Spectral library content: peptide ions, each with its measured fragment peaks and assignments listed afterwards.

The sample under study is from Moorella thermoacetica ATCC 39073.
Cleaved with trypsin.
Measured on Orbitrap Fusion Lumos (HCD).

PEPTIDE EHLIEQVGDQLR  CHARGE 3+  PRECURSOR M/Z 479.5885
(129.066 3)
(136.076 4)
(157.134 53)
(175.119 18) (y1)
(178.254 5)
(183.113 5)
(185.128 21)
(185.165 13)
(199.180 4) (int(LI-CO))
(213.160 3)
(215.138 4) (int(IE-CO))
(227.175 3) (int(LI))
(240.098 4)
(241.081 5)
(243.134 4) (int(IE))
(249.099 7) (b2-H2O)
(259.092 5)
(267.109 18) (b2)
(272.134 3)
(288.203 6) (y2)
(289.162 11)
(294.145 5)
(301.113 4) (int(GDQ))
(314.169 4)
(322.187 3)
(354.166 3)
(362.182 10) (b3-H2O)
(372.175 4)
(380.193 29) (b3)
(381.188 3)
(385.218 3)
(399.232 4) (y3-NH3)
(402.246 25)
(416.262 23) (y3)
(421.701 3)
(443.212 4)
(447.273 3)
(449.195 3)
(470.702 3)
(475.266 7) (b4-H2O)
(493.277 18) (b4)
(515.331 24)
(531.288 14) (y4)
(571.285 3) (y5-NH3)
(581.272 4)
(588.310 100) (y5)
(604.310 5) (b5-H2O)
(621.343 3)
(622.320 24) (b5)
(626.361 3)
(637.297 3)
(639.347 7)
(644.373 36)
(662.333 3)
(687.379 23) (y6)
(732.364 5) (b6-H2O)
(743.338 5)
(744.339 20)
(746.392 3)
(750.378 24) (b6)
(755.408 8)
(773.416 73)
(798.412 4) (y7-NH3)
(843.404 3)
How sure: 99%